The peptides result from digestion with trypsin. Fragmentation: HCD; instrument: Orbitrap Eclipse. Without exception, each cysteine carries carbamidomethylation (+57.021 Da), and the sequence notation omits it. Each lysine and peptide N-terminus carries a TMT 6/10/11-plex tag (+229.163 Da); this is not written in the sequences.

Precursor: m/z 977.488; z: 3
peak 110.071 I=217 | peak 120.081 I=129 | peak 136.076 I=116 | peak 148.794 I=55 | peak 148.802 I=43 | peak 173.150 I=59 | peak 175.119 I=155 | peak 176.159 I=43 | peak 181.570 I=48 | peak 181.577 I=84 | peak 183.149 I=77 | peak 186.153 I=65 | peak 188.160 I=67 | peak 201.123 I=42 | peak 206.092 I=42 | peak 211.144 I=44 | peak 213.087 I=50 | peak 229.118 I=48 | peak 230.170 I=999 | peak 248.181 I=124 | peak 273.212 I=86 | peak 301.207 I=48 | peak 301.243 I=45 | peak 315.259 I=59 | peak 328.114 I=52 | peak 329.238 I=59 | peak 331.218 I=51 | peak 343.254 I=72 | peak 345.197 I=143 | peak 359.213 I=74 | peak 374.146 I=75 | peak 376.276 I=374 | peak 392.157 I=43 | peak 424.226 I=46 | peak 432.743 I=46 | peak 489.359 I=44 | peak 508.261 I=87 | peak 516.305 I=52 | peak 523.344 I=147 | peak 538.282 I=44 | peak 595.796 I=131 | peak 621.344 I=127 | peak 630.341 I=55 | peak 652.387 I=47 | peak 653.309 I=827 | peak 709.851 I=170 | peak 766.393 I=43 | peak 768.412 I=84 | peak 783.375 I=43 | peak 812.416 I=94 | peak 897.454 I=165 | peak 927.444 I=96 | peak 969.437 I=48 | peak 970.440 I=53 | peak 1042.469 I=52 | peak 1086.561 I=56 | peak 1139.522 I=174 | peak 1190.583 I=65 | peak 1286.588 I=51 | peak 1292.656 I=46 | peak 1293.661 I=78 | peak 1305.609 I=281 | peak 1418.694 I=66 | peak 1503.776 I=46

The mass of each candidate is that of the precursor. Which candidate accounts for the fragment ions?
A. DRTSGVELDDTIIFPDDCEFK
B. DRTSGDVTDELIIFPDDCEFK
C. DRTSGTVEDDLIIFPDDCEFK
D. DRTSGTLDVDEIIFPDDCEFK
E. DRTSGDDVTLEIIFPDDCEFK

Best fit: C
Matched ions (b and y): 12 for A, 14 for B, 18 for C, 14 for D and 12 for E.

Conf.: 99%
Peaks accounted for:
* 376.276 = y1
* 523.344 = y2
* 652.387 = y3
* 812.416 = y4
* 927.444 = y5
* 1042.469 = y6
* 1139.522 = y7
* 1286.588 = y8
* 345.197 = b1
* 424.226 = b6(2+)
* 538.282 = b8(2+)
* 1190.583 = b9
* 595.796 = b9(2+)
* 1305.609 = b10
* 653.309 = b10(2+)
* 1418.694 = b11
* 709.851 = b11(2+)
* 766.393 = b12(2+)
* 201.123 = int. TV
* 213.087 = int. PD
* 229.118 = int. VE
* 328.114 = int. PDD
* 120.081 = imm(F)
* 230.170 = whole tag
Probably co-isolated: DYIFEVM(ox)DCSMPLIGEHQVEDR, charge 3, m/z 976.78; its peaks: y1 175.119, b2 508.261, b3 621.344, b4 768.412, y6 783.375, b5 897.454, y8 969.437, y11 1292.656